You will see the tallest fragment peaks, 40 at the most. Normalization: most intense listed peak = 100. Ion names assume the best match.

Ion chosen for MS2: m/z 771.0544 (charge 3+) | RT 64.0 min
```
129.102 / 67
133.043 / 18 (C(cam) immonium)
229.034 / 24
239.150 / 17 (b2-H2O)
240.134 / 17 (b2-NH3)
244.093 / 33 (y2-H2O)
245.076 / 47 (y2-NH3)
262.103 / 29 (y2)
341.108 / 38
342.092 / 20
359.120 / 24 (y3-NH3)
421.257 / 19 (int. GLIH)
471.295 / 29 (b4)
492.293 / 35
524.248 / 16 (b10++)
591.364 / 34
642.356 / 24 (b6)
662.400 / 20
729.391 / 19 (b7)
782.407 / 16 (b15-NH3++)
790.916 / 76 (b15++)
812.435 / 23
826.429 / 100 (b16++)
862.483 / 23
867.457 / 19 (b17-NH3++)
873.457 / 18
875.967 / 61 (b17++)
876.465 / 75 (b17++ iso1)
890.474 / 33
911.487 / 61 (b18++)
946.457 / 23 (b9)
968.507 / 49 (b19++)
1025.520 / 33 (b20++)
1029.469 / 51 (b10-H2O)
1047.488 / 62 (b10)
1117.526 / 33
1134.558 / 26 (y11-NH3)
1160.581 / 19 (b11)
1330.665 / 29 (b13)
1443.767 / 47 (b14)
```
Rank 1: KQTIGNSC[Carbamidomethyl]GTIGLIHAVANNQD
Confidence: very strong
Calculated monoisotopic mass: 2310.1386 Da; Bonds covered: 14 of 21; Protein match: Ubiquitin carboxyl-terminal hydrolase isozyme L1 (UCHL1, P09936); Position in protein: 83-104; Precursor neutral mass: 2310.141 Da; Order not fixed by the main ion series: K1-I4, G5-N6, C8-G9, G12-L13, Q21-D22

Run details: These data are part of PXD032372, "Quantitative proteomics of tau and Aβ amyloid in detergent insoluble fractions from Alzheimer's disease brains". Sample origin: Homo sapiens. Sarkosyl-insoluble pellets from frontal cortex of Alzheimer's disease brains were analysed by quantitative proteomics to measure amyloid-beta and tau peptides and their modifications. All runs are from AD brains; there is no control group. Protein cleavage by Lys-N. Acquired on Orbitrap Eclipse with HCD.